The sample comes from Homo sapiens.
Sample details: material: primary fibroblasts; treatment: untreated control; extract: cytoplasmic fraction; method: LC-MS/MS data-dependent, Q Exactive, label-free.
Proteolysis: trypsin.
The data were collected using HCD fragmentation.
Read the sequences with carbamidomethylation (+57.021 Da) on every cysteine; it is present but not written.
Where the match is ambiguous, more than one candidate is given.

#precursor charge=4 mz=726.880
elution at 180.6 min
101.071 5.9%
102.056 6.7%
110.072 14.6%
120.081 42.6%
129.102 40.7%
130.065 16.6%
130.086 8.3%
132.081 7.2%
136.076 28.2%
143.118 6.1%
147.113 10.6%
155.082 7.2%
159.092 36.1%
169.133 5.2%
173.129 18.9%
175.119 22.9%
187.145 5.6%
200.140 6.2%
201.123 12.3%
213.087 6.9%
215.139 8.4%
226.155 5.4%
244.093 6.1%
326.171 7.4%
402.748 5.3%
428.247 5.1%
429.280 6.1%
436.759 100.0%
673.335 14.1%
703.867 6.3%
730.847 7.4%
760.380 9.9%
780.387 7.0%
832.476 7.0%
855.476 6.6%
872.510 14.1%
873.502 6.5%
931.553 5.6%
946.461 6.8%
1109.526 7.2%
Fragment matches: {"102.056": "immonium E", "120.081": "immonium F", "159.092": "immonium W", "173.129": "internal TV-28", "175.119": "y1", "187.145": "internal LT-28", "201.123": "internal TV", "213.087": "internal DP", "215.139": "internal LT", "244.093": "internal NE", "428.247": "y7-17(2+)", "436.759": "y7(2+)", "673.335": "y11(2+)", "730.847": "y12(2+)", "780.387": "y13(2+)", "832.476": "b6", "855.476": "y7-17", "872.510": "y7", "931.553": "b7"}
Possible peptides:
#1 RKLTWFVNEGLVDGWDDPRFPTVR at M+1 | strong
Mods: none | Chemical formula: C134H199N37O36 | Theoretical neutral mass: 2902.4878 Da | Cleavages seen: 7 of 23 | Protein match: Bifunctional glutamate/proline--tRNA ligase (EPRS1, P07814) | Residues the ladder does not order: R1-F6, N8-L11, G14-D17, P18-V23